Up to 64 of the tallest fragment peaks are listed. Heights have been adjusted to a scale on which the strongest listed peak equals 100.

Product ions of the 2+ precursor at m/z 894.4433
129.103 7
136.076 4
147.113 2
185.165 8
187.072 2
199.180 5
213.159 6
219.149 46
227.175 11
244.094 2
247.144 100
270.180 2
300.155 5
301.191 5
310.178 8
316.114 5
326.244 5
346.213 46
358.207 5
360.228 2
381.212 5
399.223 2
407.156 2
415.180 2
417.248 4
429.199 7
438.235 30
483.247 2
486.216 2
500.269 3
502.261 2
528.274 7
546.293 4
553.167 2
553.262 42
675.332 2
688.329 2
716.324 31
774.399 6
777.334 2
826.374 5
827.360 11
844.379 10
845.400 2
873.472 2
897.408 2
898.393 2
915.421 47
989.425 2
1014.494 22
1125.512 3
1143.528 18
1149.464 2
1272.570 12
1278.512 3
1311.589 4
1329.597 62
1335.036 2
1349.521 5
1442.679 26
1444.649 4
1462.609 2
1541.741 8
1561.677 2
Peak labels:
* 129.103 = y1-18
* 136.076 = imm. Y
* 147.113 = y1
* 185.165 = internal VL-28
* 187.072 = internal GE
* 213.159 = internal VL
* 219.149 = a2
* 244.094 = internal N[Deamidated]GA
* 247.144 = b2
* 270.180 = internal VLG
* 300.155 = internal LGE
* 310.178 = y2
* 316.114 = internal GEE
* 346.213 = b3
* 360.228 = internal FVL
* 381.212 = y3
* 399.223 = internal VLGE
* 407.156 = internal QYN[Deamidated]
* 415.180 = internal GEEV
* 417.248 = internal FVLG
* 429.199 = internal LGEE
* 438.235 = y4
* 553.262 = y5
* 716.324 = y6
* 774.399 = b7
* 827.360 = y7-17
* 844.379 = y7
* 873.472 = b8
* 898.393 = y8-17
* 915.421 = y8
* 1014.494 = y9
* 1125.512 = y10-18
* 1143.528 = y10
* 1272.570 = y11
* 1311.589 = y12-18
* 1329.597 = y12
* 1442.679 = y13
* 1541.741 = y14
Match: VFVLGEEVAQYN[Deamidated]GAYK [0.99]
Modified residues: deamidation on N12
Precursor error: -3.2 ppm
Intensity explained: 87%
Bond coverage: 14 of 15
Species: Verticillium dahliae
Neutral mass: 1786.872 Da
Residues the ladder does not order: V1-F2

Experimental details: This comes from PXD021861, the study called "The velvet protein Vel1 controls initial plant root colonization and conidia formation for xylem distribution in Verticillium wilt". Organism(s): Verticillium dahliae JR2. Recorded for this sample: strain: JR2; material: mycelium; medium: potato dextrose medium; time: 72 h growth; extract: GFP-Trap affinity pull-down. Digestion protease: trypsin. Instrument used: Q Exactive HF. Peaks come from MaxQuant's processed lists, in which most multiply charged fragments are given as 1+.